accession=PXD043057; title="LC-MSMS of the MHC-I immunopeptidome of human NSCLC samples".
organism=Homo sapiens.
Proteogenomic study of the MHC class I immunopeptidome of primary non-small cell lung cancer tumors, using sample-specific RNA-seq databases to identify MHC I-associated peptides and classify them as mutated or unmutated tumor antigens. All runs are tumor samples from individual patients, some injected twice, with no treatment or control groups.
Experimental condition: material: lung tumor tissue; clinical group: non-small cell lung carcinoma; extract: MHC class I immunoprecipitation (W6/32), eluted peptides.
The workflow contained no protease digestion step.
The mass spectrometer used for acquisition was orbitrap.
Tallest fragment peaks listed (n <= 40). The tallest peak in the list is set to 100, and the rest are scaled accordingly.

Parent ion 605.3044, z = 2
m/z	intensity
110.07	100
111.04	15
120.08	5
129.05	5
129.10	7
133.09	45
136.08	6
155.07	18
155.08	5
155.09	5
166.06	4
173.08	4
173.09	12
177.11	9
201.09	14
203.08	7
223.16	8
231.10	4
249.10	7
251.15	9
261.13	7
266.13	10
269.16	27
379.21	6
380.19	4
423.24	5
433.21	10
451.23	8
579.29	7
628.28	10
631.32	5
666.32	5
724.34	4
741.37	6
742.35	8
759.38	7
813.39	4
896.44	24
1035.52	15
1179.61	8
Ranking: {"AEIHQSFQHL": 0.99}
PTMs: none
Precursor error: +0.4 ppm
Cleavages seen: 7 of 9
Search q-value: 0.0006
Protein match: Alpha-1-antichymotrypsin (SERPINA3, P01011)
Precursor neutral mass: 1208.594 Da
Order not shown by the fragments: A1-E2, H9-L10
Matched peaks:
y2	269.16
y5	631.32
y6	759.38
y6^2+	380.19
y7	896.44
b2	201.09
b4	451.23
b5	579.29
b6	666.32
b7	813.39
y2-H2O	251.15
y3-H2O	379.21
y6-H2O	741.37
y6-NH3	742.35
a2	173.09
a4	423.24
internal-HQ	266.13
immonium H	110.07
immonium F	120.08